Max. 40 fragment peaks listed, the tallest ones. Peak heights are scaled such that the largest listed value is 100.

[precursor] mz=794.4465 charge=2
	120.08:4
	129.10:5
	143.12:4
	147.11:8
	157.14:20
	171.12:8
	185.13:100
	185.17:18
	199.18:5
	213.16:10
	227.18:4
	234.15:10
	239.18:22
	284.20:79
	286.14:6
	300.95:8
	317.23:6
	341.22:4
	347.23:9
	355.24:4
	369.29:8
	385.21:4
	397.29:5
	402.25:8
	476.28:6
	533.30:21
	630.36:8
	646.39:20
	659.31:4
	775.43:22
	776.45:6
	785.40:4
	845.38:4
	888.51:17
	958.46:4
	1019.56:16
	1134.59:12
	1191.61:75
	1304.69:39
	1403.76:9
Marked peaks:
mz,ion
147.11,y1
234.15,y2
347.23,y3
476.28,y4
533.30,y5
646.39,y6
775.43,y7
888.51,y8
1019.56,y9
1134.59,y10
1191.61,y11
1304.69,y12
1403.76,y13
185.13,b2
284.20,b3
397.29,b4
129.10,y1-H2O
157.14,a2
369.29,a4
143.12,int. AV-CO
171.12,int. AV
185.17,int. VL-CO
213.16,int. VL
286.14,int. LGD
341.22,int. AVLG
385.21,int. VLGD
Candidate sequences:
1. IAVLGDMLELGELSK - very high
Mods: none | Calculated mass: 1586.8589 Da | Precursor mass error: +12.3 ppm | Intensity explained: 85% | Backbone bonds with an ion: 13 of 14 | Protein match: UDP-N-acetylmuramoyl-tripeptide--D-alanyl-D-alanine ligase (murF, A0A7Z8G501) | Protein positions: 359-373 | Order taken from the database: I1-A2

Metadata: Sample conditions: material: bacterial cells; medium: meat simulation medium; time: exponential growth phase. For digestion, trypsin was used. Mass spectrometer: Q Exactive HF-X. Fragmentation method: HCD.